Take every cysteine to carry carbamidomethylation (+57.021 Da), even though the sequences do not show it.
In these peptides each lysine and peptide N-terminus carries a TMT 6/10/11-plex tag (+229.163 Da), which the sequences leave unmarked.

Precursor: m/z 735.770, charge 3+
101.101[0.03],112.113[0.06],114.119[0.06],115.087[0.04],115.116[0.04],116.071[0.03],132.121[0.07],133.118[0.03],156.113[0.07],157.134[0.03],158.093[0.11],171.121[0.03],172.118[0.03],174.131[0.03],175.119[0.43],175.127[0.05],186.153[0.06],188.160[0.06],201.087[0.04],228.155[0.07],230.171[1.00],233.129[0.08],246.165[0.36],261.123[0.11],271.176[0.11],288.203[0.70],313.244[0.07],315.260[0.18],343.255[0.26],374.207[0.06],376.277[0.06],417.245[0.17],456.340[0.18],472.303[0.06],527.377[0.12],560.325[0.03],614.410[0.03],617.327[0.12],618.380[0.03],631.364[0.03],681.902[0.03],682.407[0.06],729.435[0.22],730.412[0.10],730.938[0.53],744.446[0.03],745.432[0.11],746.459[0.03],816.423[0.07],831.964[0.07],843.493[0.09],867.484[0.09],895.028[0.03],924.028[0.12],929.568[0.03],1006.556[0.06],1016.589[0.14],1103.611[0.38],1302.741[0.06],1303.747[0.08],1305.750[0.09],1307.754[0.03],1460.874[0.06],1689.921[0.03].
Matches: no confident match
Observed mass: 2204.288 Da

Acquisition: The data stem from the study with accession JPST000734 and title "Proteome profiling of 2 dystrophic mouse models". The sample originates from Mus musculus. Conditions of this sample: strain: C57BL/6 background; material: tibialis anterior muscle; health: mixed: healthy and Duchenne muscular dystrophy models; time: 80 weeks of age; multiplexed genotypes: wild type, mdx, mdx52 (3 mice each); fraction: IEF fraction 59. The protein sample was treated with trypsin for digestion. Fragment spectra were generated by HCD and measured on Q Exactive.